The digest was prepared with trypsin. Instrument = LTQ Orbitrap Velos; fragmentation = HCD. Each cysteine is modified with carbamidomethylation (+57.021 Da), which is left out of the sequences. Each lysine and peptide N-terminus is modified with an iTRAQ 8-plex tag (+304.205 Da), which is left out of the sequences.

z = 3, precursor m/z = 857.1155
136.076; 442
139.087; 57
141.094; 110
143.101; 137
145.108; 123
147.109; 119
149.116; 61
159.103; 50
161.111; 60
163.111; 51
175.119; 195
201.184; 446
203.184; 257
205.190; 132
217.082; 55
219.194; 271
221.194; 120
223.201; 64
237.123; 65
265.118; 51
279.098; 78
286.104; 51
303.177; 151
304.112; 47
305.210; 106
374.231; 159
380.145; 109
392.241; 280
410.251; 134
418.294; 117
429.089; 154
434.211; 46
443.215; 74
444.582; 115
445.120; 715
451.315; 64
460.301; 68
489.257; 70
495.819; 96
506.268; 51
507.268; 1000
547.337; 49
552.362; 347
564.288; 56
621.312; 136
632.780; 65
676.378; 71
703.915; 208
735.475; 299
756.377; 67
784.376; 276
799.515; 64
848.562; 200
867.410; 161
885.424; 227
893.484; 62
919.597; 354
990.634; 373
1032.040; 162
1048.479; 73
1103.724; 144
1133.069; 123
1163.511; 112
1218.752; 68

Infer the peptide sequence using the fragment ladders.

With m/z 857.1155 and charge 3+, the precursor has a neutral mass of 2568.325 Da.

We read the y series from the C-terminus, starting from water plus a proton (19.018):
y1 175.119: +156.101 = R
y2 303.177: +128.058 = Q
y3 735.475: +432.298 = K(+304.21)
y4 848.562: +113.087 = L/I
y5 919.597: +71.035 = A
y6 990.634: +71.037 = A
y7 1103.724: +113.090 = L/I
y8 1218.752: +115.028 = D
From the final y ion to the full peptide (MH+): 1350.58 = a gap that this step does not resolve

b ladder as read from the N-terminus, with a proton (1.007) as the base:
b1 392.241: +391.234 = S with the terminal +304.21
b2 507.268: +115.027 = D
b3 564.288: +57.020 = G
b4 621.312: +57.024 = G
b5 784.376: +163.064 = Y
b6 885.424: +101.048 = T
b7 1048.479: +163.055 = Y
b8 1163.511: +115.032 = D

b 1163.511 plus y 1218.752 differs from the neutral mass plus two protons by 188.08 = tentatively G + M, or S + T, order unknown

Reading, N- to C-terminus: SDGGYTYD[gap 188.08]DLAALKQR (unresolved stretches are given as masses). L = Leu or Ile.

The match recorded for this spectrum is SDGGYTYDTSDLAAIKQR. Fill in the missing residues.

Gap 188.08 -> TS (188.080)
Calculated mass 2568.328 Da; observed 2568.325 Da.

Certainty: 99%
Identified fragments:
175.119  y(1)
303.177  y(2)
735.475  y(3)
848.562  y(4)
919.597  y(5)
460.301  y(5)²⁺
990.634  y(6)
495.819  y(6)²⁺
1103.724  y(7)
552.362  y(7)²⁺
1218.752  y(8)
703.915  y(10)²⁺
893.484  y(13)²⁺
1032.040  y(16)²⁺
392.241  b(1)
507.268  b(2)
564.288  b(3)
621.312  b(4)
784.376  b(5)
885.424  b(6)
1048.479  b(7)
1163.511  b(8)
489.257  b(2)-H2O
867.410  b(6)-H2O
756.377  a(5)
217.082  int. DT
237.123  int. YT-CO
265.118  int. YT
279.098  int. YD
286.104  int. DTS-H2O
304.112  int. DTS
380.145  int. TYD
136.076  immonium Y
305.210  whole tag